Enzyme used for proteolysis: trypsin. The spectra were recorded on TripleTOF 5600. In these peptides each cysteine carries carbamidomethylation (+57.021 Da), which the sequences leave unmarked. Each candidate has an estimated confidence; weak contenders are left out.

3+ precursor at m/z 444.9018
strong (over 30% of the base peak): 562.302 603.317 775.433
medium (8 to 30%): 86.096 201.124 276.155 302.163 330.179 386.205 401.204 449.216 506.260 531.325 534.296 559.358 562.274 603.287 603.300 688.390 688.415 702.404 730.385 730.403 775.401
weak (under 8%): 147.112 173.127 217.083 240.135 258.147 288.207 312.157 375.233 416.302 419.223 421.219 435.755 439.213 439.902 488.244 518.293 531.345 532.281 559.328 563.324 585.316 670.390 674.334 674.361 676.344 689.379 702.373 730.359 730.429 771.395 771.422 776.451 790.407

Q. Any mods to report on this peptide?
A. No modification to report.

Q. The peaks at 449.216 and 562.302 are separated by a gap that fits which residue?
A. The spacing comes out at 113.086. That corresponds to leucine or isoleucine (L/I), residue mass 113.084.

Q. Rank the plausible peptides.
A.
  RYELPAPSSGQK (99%)

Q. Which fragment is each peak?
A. 86.096 is immonium L/I, 147.112 is y1, 258.147 is y2-NH3, 302.163 is y6^2+, 330.179 is b5^2+, 386.205 is y8^2+, 419.223 is y4, 421.219 is a3, 449.216 is b3, 488.244 is y5-H2O, 506.260 is y5, 562.302 is b4, 603.317 is y6, 674.334 is y7, 730.385 is b6, 771.395 is y8

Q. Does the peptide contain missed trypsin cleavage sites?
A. 1, on the C-terminal side of R1.

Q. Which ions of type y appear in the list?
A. y1, y4, y5, y6, y7 and y8.

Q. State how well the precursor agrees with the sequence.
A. The m/z should be 444.9017 in theory, so the error is +0.2 ppm.